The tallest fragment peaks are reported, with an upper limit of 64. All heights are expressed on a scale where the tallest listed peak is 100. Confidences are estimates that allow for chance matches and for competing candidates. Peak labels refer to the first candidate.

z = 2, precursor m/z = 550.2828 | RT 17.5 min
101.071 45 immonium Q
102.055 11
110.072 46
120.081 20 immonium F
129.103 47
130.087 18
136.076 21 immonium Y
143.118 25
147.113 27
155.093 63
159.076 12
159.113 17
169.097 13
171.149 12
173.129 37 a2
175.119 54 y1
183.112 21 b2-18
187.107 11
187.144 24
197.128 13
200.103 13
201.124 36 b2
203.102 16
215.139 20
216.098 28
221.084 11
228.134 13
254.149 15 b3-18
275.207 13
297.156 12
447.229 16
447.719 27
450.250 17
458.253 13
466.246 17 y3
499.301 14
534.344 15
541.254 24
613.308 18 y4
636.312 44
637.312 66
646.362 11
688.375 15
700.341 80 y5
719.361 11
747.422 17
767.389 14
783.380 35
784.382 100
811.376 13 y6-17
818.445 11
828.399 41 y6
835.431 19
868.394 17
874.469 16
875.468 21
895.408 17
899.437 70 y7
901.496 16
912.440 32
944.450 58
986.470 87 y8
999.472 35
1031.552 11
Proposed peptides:
* ISAQSFYQR (almost certain, 99%)
PTMs: none | Calculated mass: 1098.5458 Da | Mass error: +4.8 ppm | Intensity explained: 33% | Bond coverage: 7 of 8 | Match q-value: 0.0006 | Species: Vibrio cholerae | Neutral mass: 1098.551 Da | Stretches of unproven order: Y7-Q8

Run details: The sample was prepared from Vibrio cholerae O1 biovar El Tor str. N16961. The sample: strain: N16961; material: membrane fraction; fraction: gel band 10. The digesting enzyme was trypsin. Data were collected on Orbitrap Fusion Lumos.